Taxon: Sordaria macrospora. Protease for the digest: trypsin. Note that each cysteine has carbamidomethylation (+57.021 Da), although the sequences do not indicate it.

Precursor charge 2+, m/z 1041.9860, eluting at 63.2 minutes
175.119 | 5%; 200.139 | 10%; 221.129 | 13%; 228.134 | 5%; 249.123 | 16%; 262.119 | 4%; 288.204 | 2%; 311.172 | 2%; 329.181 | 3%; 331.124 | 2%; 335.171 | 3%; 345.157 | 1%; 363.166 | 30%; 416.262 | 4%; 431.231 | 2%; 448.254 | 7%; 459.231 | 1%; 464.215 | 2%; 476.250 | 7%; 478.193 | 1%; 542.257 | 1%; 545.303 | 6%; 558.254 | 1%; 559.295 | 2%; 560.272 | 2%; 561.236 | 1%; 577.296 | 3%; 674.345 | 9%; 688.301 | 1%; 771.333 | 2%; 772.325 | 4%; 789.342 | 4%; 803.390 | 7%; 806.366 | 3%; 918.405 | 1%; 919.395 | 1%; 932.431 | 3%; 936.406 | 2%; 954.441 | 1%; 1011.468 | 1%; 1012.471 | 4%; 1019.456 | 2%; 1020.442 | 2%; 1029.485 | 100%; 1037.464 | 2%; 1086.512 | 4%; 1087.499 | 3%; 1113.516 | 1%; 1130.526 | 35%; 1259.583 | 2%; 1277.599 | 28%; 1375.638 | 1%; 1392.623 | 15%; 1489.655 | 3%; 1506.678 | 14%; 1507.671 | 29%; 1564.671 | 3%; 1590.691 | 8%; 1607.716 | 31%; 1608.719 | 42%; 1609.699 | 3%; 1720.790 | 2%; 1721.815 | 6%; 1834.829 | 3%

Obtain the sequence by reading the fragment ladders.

The neutral mass of the precursor (m/z 1041.9860, 2+) is 2081.957 Da.

y series, C-terminal residue first, counted from water plus a proton (19.018):
y1 175.119: +156.101 = R
y2 288.204: +113.085 = L/I
y3 416.262: +128.058 = Q
y4 545.303: +129.041 = E
y5 674.345: +129.042 = E
y6 803.390: +129.045 = E
y7 932.431: +129.041 = E
y8 1029.485: +97.054 = P
y9 1130.526: +101.041 = T
y10 1277.599: +147.073 = F
y11 1392.623: +115.024 = D
y12 1506.678: +114.055 = N
y13 1607.716: +101.038 = T
y14 1720.790: +113.074 = L/I
y15 1834.829: +114.039 = N
From the end of the y ladder to the whole peptide (MH+): 248.14 = a gap (could be F + T, in either order)

Reading the b ions from the N-terminus, with a proton (1.007) as the start:
b2 249.123: +248.116 = a gap (could be F + T, in either order)
b3 363.166: +114.043 = N
b4 476.250: +113.084 = L/I
b5 577.296: +101.046 = T
b7 806.366: +229.070 = a gap (could be D + N, in either order)

What the steps support is <gap 248.116>NLTNDFTPEEEEQLR; they leave the rest open. Leu and Ile weigh the same, so both are written L.

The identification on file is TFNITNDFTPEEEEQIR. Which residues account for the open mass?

248.116 Da is TF, whose residues add up to 248.116.
Total: 2081.954 Da calculated, 2081.957 Da from the precursor.

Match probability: 99%
Annotated peaks: y1 at 175.119 | int. NI-CO at 200.139 | a2 at 221.129 | int. NI at 228.134 | b2 at 249.123 | int. FN at 262.119 | y2 at 288.204 | int. NIT-H2O at 311.172 | int. NIT at 329.181 | int. TND at 331.124 | a3 at 335.171 | b3-H2O at 345.157 | b3 at 363.166 | y3 at 416.262 | a4 at 448.254 | b4 at 476.250 | int. TNDF at 478.193 | y4 at 545.303 | b5-NH3 at 560.272 | b5 at 577.296 | y5 at 674.345 | y11-NH3++ at 688.301 | b7-NH3 at 789.342 | y6 at 803.390 | b7 at 806.366 | y7 at 932.431 | b8-NH3 at 936.406 | y8-H2O at 1011.468 | y8 at 1029.485 | b9-NH3 at 1037.464 | y9-NH3 at 1113.516 | y9 at 1130.526 | y10-H2O at 1259.583 | y10 at 1277.599 | y11 at 1392.623 | y12-NH3 at 1489.655 | y12 at 1506.678 | y13-NH3 at 1590.691 | y13 at 1607.716 | y13 M+1 at 1608.719 | y14 at 1720.790 | y15 at 1834.829